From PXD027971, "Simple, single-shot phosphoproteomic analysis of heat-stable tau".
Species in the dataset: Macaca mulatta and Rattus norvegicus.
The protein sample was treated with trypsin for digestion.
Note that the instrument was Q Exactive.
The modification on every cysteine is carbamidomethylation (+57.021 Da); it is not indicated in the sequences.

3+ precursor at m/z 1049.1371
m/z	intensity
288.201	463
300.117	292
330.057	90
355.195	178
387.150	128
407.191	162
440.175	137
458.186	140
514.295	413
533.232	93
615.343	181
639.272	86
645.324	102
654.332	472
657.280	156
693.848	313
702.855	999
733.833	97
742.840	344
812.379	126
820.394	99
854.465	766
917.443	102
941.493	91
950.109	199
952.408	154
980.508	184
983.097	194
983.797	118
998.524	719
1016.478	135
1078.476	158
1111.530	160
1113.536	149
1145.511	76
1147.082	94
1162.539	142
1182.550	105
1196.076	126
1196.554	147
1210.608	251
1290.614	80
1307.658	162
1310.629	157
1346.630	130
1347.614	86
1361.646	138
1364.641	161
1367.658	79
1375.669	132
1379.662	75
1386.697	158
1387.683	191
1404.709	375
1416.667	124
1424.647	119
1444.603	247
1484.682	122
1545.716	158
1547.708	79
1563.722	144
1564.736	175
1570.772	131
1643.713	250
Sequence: AQPSDSAPEKGNKS[+79.9663]PS[+79.9663]PPPDGSPAATPEIR, 99%
Mods: phosphorylation on S14 and phosphorylation on S16
Chemical formula: C126H203N37O53P2
Monoisotopic mass: 3144.3802 Da
Precursor error: +2.9 ppm
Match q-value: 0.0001
Neutral mass: 3144.389 Da
Residues whose order the peaks leave open: A1-A7, P8-N12, S14-S16, P23-A25, P27-E28, I29-R30
Annotation: 288.20 is y2, 514.30 is y4, 615.34 is y5, 854.47 is y8, 941.49 is y9, 998.52 is y10, 1113.54 is y11, 1210.61 is y12, 1307.66 is y13, 654.33 is y13^2, 1404.71 is y14, 702.86 is y14^2, 657.28 is b7, 1182.55 is b12, 1310.63 is b13, 980.51 is y10-H2O, 1290.61 is y13-NH3, 645.32 is y13-H2O^2, 1386.70 is y14-H2O, 1387.68 is y14-NH3, 693.85 is y14-H2O^2, 1570.77 is y16-H3PO4, 1196.08 is y23-H3PO4^2, 1424.65 is y28-H3PO4^2, 639.27 is b7-H2O, 1379.66 is b14-H3PO4, 1643.71 is b16-H3PO4, 1016.48 is precursor-H3PO4^3, 300.12 is PSD internal, 355.20 is PEK internal, 387.15 is PSDS internal, 407.19 is PPPD internal, 458.19 is PSDSA internal